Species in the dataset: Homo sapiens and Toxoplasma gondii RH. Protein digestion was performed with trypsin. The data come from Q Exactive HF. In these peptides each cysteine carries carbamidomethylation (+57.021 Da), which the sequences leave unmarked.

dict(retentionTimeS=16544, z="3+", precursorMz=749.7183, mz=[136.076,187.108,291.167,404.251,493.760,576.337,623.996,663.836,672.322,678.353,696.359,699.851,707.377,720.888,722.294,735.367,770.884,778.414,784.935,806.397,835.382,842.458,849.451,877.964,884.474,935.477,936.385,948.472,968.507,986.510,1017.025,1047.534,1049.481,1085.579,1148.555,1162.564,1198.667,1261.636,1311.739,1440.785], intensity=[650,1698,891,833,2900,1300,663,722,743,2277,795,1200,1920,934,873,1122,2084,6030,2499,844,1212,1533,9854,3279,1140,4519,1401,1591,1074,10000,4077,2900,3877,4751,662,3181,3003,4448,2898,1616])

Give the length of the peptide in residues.
Peptide length = 21 residues.

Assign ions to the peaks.
y3 at 291.167; y4 at 404.251; y6 at 576.337; y7 at 707.377; y8 at 778.414; y9 at 849.451; y10 at 986.510; y10 2+ at 493.760; y11 at 1085.579; y12 at 1198.667; y13 at 1311.739; y14 at 1440.785; y16 2+ at 842.458; y18 3+ at 623.996; y19 2+ at 1017.025; y19 3+ at 678.353; b8 at 936.385; b9 at 1049.481; b10 at 1162.564; b11 at 1261.636; b12 2+ at 699.851; b13 2+ at 735.367; b14 2+ at 770.884; y10-H2O at 968.507; a2 at 187.108; imm Y at 136.076

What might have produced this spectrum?
DVYDADKELLVHAAMTALGSK
Est. probability: 0.99
Other candidates: none in contention